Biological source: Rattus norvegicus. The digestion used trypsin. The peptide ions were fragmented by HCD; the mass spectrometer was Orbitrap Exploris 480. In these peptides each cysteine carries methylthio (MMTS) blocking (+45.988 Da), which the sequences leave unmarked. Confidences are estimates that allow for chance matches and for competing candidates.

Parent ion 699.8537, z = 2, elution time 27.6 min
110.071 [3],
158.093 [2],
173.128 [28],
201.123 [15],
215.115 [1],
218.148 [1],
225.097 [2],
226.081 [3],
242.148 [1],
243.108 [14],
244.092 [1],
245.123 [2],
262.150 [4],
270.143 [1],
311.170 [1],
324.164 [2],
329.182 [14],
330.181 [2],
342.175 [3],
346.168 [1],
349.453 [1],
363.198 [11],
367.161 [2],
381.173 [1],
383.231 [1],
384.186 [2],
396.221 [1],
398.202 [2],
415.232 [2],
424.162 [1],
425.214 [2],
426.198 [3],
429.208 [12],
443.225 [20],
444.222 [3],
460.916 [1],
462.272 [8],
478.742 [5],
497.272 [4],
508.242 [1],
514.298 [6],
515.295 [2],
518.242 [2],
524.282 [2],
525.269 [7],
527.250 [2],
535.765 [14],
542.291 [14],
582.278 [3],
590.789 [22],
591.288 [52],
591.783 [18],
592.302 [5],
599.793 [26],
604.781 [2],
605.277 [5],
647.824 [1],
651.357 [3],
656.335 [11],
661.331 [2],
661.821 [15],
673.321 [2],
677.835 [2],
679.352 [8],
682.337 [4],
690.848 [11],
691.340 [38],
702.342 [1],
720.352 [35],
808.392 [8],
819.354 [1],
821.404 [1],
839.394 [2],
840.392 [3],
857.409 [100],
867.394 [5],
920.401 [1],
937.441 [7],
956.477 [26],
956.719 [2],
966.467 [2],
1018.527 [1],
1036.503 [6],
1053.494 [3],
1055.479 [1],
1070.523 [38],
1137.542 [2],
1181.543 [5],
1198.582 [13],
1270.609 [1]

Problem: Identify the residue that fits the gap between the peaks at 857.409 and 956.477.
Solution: The two peaks differ by 99.068; this matches valine (V), residue mass 99.068.

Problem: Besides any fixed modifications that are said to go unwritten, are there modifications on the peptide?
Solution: No modifications to list.

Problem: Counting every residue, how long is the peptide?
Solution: The peptide is 12 residues long.

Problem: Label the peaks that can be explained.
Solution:
262.150 → y2
363.198 → y3
720.352 → y6
857.409 → y7
429.208 → y7^2+
956.477 → y8
478.742 → y8^2+
1070.523 → y9
535.765 → y9^2+
1198.582 → y10
599.793 → y10^2+
656.335 → y11^2+
201.123 → b2
329.182 → b3
443.225 → b4
542.291 → b5
679.352 → b6
808.392 → b7
937.441 → b8
1036.503 → b9
1137.542 → b10
158.093 → y1-NH3
245.123 → y2-NH3
346.168 → y3-NH3
702.342 → y6-H2O
839.394 → y7-H2O
1053.494 → y9-NH3
527.250 → y9-NH3^2+
1181.543 → y10-NH3
590.789 → y10-H2O^2+
647.824 → y11-NH3^2+
311.170 → b3-H2O
425.214 → b4-H2O
426.198 → b4-NH3
524.282 → b5-H2O
525.269 → b5-NH3
920.401 → b8-NH3
173.128 → a2
415.232 → a4
514.298 → a5
651.357 → a6
690.848 → precursor-H2O^2+
691.340 → precursor-NH3^2+
215.115 → int(QN-CO)
242.148 → int(LQ)
243.108 → int(QN)
342.175 → int(QNV)
110.071 → immonium H

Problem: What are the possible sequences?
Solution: SLQNVHEEVTSR
Estimated confidence: 0.99